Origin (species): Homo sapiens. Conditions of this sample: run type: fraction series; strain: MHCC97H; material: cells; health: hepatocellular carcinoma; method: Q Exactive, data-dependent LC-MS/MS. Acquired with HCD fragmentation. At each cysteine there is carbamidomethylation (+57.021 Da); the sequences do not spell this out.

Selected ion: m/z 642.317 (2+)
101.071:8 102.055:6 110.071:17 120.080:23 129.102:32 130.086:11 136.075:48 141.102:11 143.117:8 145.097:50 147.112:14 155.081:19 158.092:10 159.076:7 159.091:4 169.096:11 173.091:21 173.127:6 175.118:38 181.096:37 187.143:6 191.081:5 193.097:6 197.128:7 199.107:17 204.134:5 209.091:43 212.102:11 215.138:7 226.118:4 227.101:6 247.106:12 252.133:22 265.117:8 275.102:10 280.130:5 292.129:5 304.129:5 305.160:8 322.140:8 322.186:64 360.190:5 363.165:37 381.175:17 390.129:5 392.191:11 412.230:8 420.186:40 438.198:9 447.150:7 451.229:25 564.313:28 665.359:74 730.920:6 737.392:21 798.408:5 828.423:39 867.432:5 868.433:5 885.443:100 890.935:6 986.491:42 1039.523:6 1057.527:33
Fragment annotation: y(1) = 175.118; y(2) = 322.186; y(3) = 451.229; y(4) = 564.313; y(5) = 665.359; y(6) = 828.423; y(7) = 885.443; y(8) = 986.491; y(9) = 1057.527; b(2) = 227.101; y(1)-NH3 = 158.092; y(2)-NH3 = 305.160; y(7)-H2O = 867.432; y(9)-H2O = 1039.523; b(2)-H2O = 209.091; b(3)-H2O = 280.130; b(4)-H2O = 381.175; b(5)-H2O = 438.198; a(1) = 102.055; a(2) = 199.107; internal PA-CO = 141.102; internal AT-CO = 145.097; internal AT-H2O = 155.081; internal TG = 159.076; internal PA = 169.096; internal AT = 173.091; internal TL-CO = 187.143; internal TL-H2O = 197.128; internal TL = 215.138; internal YT-H2O = 247.106; internal YT = 265.117; internal TGY-H2O = 304.129; internal TGY = 322.140; Imm-F = 120.080; Imm-Y = 136.075; y(7)-H2O iso1 = 868.433
Best candidate: EPATGYTLEFR [high, 99%]
Elemental formula: C58H86N14O19
Intensity explained: 70%
From protein: Fascin (FSCN1, Q16658)
Taxon: Homo sapiens
Measured neutral mass: 1282.619 Da
Order not shown by the fragments: E1-P2